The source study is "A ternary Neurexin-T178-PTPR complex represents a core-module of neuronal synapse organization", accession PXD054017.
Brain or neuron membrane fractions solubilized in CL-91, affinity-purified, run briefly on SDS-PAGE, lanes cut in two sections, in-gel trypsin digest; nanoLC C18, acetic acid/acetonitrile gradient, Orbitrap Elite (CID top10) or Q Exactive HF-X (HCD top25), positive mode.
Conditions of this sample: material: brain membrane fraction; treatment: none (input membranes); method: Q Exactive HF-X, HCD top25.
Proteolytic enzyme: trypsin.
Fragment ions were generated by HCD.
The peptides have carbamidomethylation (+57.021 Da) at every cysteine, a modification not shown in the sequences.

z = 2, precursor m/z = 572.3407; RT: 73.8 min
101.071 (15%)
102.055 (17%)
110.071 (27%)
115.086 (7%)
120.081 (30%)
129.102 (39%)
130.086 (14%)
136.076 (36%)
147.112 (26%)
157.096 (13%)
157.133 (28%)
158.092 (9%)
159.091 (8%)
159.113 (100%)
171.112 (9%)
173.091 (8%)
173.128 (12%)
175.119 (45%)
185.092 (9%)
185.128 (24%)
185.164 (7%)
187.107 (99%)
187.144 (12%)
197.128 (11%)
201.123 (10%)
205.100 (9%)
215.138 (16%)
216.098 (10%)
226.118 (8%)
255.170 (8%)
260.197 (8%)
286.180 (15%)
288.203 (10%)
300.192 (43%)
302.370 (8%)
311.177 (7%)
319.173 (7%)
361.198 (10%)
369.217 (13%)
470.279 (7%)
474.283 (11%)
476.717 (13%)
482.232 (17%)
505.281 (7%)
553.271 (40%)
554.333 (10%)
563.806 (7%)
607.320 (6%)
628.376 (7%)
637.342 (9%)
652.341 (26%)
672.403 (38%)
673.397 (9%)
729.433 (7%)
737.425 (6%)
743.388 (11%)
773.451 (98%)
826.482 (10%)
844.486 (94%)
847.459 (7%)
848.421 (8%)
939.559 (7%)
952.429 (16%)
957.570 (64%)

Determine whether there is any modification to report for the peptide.
Modifications to report: none.

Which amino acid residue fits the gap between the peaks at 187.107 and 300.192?
The residue mass of leucine or isoleucine (L/I) is 113.084, which matches the gap of 113.085.

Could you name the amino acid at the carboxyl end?
Arginine, i.e. R.

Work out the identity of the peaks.
175.119 y1+ +R, 288.203 y2+ +L, 286.180 y5++ +PVS, 672.403 y6+ +T, 773.451 y7+ +T, 844.486 y8+ +A, 957.570 y9+ +L, 187.107 b2+ +SV, 300.192 b3+ +L, 158.092 y1-NH3+, 554.333 y5-NH3+, 826.482 y8-H2O+, 939.559 y9-H2O+, 470.279 y9-H2O++, 159.113 a2+, 157.133 int LA-CO, 173.091 int AT, 173.128 int SL-CO, 185.128 int LA, 197.128 int PV, 201.123 int SL, 673.397 y6+ isotope

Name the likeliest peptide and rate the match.
SVLATTPVSLR
Est. probability: 99%

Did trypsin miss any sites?
Missed cleavages: none.

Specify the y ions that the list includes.
y1, y2, y5, y6, y7, y8 and y9.